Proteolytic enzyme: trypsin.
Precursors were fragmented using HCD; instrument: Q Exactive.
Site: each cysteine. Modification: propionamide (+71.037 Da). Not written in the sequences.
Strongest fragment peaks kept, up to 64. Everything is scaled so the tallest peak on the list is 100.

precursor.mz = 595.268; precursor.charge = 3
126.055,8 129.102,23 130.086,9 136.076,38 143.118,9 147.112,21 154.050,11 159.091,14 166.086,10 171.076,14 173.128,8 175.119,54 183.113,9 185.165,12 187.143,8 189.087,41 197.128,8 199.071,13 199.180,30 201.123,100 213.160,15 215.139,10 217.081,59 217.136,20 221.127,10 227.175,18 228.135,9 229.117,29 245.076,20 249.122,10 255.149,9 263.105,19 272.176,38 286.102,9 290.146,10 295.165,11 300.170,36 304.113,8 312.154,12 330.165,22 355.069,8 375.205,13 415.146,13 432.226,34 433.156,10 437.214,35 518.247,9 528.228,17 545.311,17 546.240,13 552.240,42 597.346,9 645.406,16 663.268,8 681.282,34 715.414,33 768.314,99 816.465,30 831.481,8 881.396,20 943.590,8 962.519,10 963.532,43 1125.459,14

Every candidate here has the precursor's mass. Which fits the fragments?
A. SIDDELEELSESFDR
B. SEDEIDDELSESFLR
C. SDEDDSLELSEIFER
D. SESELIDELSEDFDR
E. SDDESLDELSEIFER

Answer D: SESELIDELSEDFDR. b and y ions matched in the spectrum: 4 for A, 2 for B, 1 for C, 12 for D and 1 for E.

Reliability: almost certain
What each peak is:
ion	m/z
y1	175.12
a2	189.09
b2-H2O	199.07
b2	217.08
b3-H2O	286.10
y2	290.15
b3	304.11
int SEL-H2O	312.15
int SEL	330.17
b4-H2O	415.15
b4	433.16
y3	437.21
a5	518.25
b5-H2O	528.23
b5	546.24
y4	552.24
y5-H2O	663.27
y5	681.28
y6	768.31
y7	881.40
y9	1125.46